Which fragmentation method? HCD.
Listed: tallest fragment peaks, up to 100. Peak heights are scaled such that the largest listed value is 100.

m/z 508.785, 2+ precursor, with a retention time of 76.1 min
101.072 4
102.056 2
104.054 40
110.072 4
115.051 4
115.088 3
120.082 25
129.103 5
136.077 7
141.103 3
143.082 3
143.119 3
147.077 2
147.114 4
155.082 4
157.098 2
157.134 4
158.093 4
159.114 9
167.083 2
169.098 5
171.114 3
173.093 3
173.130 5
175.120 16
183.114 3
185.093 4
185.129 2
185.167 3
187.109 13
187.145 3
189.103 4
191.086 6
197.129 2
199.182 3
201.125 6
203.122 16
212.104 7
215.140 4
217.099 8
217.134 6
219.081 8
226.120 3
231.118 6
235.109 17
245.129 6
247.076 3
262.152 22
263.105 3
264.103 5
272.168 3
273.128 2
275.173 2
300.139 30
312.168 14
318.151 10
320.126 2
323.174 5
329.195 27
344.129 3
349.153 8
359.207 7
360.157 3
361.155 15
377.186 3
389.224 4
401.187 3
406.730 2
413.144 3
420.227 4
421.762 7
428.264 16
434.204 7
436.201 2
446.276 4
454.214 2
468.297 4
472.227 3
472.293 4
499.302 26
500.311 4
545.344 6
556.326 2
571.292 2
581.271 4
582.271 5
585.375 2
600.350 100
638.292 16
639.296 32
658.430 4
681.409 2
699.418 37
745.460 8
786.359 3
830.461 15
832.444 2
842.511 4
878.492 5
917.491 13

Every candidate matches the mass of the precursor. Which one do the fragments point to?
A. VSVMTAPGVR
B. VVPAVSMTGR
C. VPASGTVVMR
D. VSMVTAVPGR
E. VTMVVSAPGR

Choose D, VSMVTAVPGR.

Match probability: 99%
Ions assigned:
104.054,imm M
143.119,int(AV-CO)
155.082,int(PG)
158.093,y1-NH3
159.114,a2
169.098,b2-H2O
171.114,int(AV)
173.093,int(TA)
173.130,int(VT-CO)
175.120,y1
183.114,int(VT-H2O)
187.109,b2
191.086,int(SM-CO)
197.129,int(VP)
201.125,int(VT)
203.122,int(MV-CO)
219.081,int(SM)
231.118,int(MV)
300.139,b3-H2O
312.168,y3-NH3
318.151,b3
329.195,y3
406.730,y8-H2O^2+
428.264,y4
499.302,y5
571.292,b6-H2O
600.350,y6
681.409,y7-H2O
699.418,y7
830.461,y8
917.491,y9